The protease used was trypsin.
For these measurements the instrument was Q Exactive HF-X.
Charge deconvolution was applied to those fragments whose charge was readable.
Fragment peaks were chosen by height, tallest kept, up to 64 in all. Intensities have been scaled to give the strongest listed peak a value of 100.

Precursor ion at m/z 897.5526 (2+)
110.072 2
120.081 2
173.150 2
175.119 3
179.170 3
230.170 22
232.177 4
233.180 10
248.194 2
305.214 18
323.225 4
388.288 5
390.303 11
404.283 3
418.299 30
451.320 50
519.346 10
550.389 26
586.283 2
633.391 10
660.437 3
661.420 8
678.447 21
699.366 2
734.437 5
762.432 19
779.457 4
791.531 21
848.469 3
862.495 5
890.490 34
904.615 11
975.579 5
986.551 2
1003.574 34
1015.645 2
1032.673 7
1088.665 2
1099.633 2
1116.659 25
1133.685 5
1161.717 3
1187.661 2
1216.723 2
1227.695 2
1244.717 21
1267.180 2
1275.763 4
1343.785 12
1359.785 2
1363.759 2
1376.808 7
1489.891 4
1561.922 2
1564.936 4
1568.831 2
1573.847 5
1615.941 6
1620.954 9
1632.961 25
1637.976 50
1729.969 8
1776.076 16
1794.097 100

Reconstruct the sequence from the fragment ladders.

The uncharged mass of the precursor at m/z 897.5526 (2+) is 1793.091 Da.

y series, read from the C-terminus, starting from water plus a proton (19.018):
y1 451.320: +432.302 = K(+304.21)
y2 550.389: +99.069 = V
y3 678.447: +128.058 = Q
y4 791.531: +113.084 = L/I
y5 904.615: +113.084 = L/I
y6 1032.673: +128.058 = Q
y7 1161.717: +129.044 = E
y8 1275.763: +114.046 = N
y9 1376.808: +101.045 = T
Last y ion to whole peptide (MH+): 417.29 = L/I with the terminal +304.21

b series read N-terminus first; origin at a proton (1.007):
b1 418.299: +417.292 = L/I with the terminal +304.21
b2 519.346: +101.047 = T
b3 633.391: +114.045 = N
b4 762.432: +129.041 = E
b5 890.490: +128.058 = Q
b6 1003.574: +113.084 = L/I
b7 1116.659: +113.085 = L/I
b8 1244.717: +128.058 = Q
b9 1343.785: +99.068 = V
Step from the last b ion to MH+ less water: 432.30 = K(+304.21)

The peptide in the match is [+304.2071]-LTNEQLLQVK[+304.2071], at 1793.091 Da by calculation. These steps cannot tell L from I.

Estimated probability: 99%
What each peak is: 305.214 [cleaved tag], 390.303 [a1], 418.299 [b1], 451.320 [y1], 519.346 [b2], 550.389 [y2], 633.391 [b3], 660.437 [y3-H2O], 661.420 [y3-NH3], 678.447 [y3], 734.437 [a4], 762.432 [b4], 791.531 [y4], 862.495 [a5], 890.490 [b5], 904.615 [y5], 975.579 [a6], 986.551 [b6-NH3], 1003.574 [b6], 1015.645 [y6-NH3], 1032.673 [y6], 1088.665 [a7], 1099.633 [b7-NH3], 1116.659 [b7], 1161.717 [y7], 1216.723 [a8], 1227.695 [b8-NH3], 1244.717 [b8], 1275.763 [y8], 1343.785 [b9], 1359.785 [y9-NH3], 1376.808 [y9], 1794.097 [precursor]